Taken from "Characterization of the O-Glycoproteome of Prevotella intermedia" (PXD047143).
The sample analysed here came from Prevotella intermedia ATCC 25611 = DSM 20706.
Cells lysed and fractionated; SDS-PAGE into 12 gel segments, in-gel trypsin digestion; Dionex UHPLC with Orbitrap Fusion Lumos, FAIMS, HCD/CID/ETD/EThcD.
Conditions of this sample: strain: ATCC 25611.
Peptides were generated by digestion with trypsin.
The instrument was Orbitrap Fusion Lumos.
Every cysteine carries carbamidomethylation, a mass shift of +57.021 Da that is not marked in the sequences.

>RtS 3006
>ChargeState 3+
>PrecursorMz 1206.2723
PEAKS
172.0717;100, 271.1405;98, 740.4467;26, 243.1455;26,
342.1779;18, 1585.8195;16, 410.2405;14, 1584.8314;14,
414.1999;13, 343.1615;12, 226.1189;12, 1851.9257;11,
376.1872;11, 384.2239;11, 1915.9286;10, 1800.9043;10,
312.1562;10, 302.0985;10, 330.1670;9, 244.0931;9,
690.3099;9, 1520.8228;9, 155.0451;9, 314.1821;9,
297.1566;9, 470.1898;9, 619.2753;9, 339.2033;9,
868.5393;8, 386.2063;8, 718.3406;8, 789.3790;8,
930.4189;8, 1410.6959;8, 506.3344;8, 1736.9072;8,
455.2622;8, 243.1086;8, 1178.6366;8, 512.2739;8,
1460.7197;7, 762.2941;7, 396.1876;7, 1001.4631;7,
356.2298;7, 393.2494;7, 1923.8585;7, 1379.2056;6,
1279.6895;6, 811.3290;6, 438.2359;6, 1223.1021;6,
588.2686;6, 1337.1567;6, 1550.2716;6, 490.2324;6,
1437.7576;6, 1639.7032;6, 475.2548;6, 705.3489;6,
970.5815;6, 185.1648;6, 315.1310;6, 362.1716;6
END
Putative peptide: GNVIADGAVFEVTEVTVDTDFGTTYM(ox)KPHLFVK, secure
PTMs: oxidation on M26
Chemical formula: C164H250N38O52S
Theoretical neutral mass: 3615.7807 Da
Matched intensity: 63%
Organism: Prevotella intermedia
Precursor neutral mass: 3615.795 Da
Stretches of unproven order: G1-N2, D6-V9, E11-V12, T13-V17, T19-D20, G22-T23, Y25-M26, P28-H29, F31-K33
Interpreted peaks: y3 393.2494 | y4 506.3344 | y6 740.4467 | y7 868.5393 | y9 1178.6366 | y10 1279.6895 | y12 1437.7576 | y13 1584.8314 | y15 1800.9043 | y16 1915.9286 | y21++ 1223.1021 | y23++ 1337.1567 | y24++ 1410.6959 | b2 172.0717 | b3 271.1405 | b4 384.2239 | b5 455.2622 | y13-CH4SO 1520.8228 | y15-CH4SO 1736.9072 | y16-CH4SO 1851.9257 | b2-NH3 155.0451 | b5-NH3 438.2359 | a3 243.1455 | a4 356.2298 | internal-ADG 244.0931 | internal-EVT-H2O 312.1562 | internal-ADGA 315.1310 | internal-EVT 330.1670 | internal-DGAV 343.1615 | internal-VFE 376.1872 | internal-VFEV 475.2548